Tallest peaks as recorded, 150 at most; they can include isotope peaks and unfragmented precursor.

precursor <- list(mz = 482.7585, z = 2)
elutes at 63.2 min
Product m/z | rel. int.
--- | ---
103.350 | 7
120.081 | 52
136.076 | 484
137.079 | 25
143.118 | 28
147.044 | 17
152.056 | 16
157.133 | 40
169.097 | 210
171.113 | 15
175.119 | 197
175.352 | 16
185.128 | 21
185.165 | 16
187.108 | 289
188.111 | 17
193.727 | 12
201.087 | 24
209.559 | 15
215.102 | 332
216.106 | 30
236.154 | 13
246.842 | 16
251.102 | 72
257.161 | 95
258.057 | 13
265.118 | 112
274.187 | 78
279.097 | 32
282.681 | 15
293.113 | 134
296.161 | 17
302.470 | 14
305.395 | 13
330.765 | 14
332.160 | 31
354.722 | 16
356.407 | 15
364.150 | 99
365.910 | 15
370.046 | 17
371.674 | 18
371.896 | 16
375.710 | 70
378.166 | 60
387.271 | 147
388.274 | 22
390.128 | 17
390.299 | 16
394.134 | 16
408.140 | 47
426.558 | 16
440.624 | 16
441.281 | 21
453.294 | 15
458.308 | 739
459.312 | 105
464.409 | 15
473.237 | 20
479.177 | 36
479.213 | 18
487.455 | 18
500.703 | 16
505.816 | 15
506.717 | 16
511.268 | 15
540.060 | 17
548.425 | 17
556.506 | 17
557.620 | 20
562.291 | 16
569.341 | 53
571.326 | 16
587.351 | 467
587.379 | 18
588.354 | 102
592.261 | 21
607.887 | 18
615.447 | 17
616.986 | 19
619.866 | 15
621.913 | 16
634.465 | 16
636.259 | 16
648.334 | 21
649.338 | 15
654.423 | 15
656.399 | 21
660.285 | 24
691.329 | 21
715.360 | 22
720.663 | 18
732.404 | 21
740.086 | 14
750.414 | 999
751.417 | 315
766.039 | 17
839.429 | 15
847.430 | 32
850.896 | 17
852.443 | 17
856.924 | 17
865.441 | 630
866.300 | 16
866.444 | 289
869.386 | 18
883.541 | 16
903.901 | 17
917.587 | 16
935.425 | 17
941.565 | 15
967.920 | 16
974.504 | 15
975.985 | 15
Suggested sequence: VDYEAIVR, probability 0.99
Mods: none; Share of listed intensity explained: 81%; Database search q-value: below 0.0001
What each peak is: 750.414: y6, 458.308: y4, 865.441: y7, 136.076: imm. Y, 587.351: y5, 215.102: b2, 751.417: y6 iso1, 187.108: a2, 866.444: y7 iso1, 175.119: y1, 387.271: y3, 293.113: internal YE, 265.118: internal YE-CO, 459.312: y4 iso1, 588.354: y5 iso1, 364.150: internal YEA, 257.161: y2-NH3, 274.187: y2, 251.102: internal DY-CO, 375.710: y6²⁺, 378.166: b3, 569.341: y5-H2O, 408.140: internal DYE, 157.133: internal AI-CO, 479.177: internal DYEA, 847.430: y7-H2O, 279.097: internal DY, 216.106: b2 iso1, 137.079: imm. Y iso1, 201.087: internal EA, 388.274: y3 iso1, 185.128: internal AI, 732.404: y6-H2O, 441.281: y4-NH3, 691.329: b6, 188.111: a2 iso1, 390.128: internal DYE-H2O

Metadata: Sample species: Chlamydomonas reinhardtii. Conditions of this sample: material: soluble secretome of mating gametes; extract: SDS-PAGE gel slice, tryptic digest. The digesting enzyme was trypsin. What were the spectra measured on? Orbitrap Fusion.